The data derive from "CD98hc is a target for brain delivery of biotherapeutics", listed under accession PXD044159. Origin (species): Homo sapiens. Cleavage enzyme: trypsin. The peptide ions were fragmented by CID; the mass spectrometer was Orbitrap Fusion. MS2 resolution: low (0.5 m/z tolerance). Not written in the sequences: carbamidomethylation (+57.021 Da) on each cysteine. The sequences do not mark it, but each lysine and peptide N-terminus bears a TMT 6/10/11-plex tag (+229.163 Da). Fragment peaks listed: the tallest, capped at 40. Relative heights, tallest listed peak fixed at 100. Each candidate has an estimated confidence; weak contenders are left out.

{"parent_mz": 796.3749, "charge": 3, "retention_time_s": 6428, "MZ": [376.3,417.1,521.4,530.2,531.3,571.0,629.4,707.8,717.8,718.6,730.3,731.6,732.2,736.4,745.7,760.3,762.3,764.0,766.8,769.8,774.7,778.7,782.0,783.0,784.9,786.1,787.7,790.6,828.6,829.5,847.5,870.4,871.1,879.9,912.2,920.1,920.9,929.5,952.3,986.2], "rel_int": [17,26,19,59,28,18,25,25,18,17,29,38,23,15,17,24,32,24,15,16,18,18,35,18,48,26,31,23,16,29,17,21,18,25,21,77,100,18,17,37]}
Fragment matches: 417.1 = y3, 530.2 = y4, 629.4 = y5, 730.3 = y6, 745.7 = y13²⁺, 707.8 = b10²⁺, 829.5 = b12²⁺, 879.9 = b13²⁺, 929.5 = b14²⁺, 986.2 = b15²⁺, 736.4 = b11²⁺ or y13-H2O²⁺, 790.6 = prec-H2O³⁺, 531.3 = y4 13C
Candidates:
- VYCDMNTEN[+0.9840]GGWTVIQNR | possible, 60%
- VYCDMN[+0.9840]TENGGWTVIQNR | unlikely, 20%
Localization is not certain.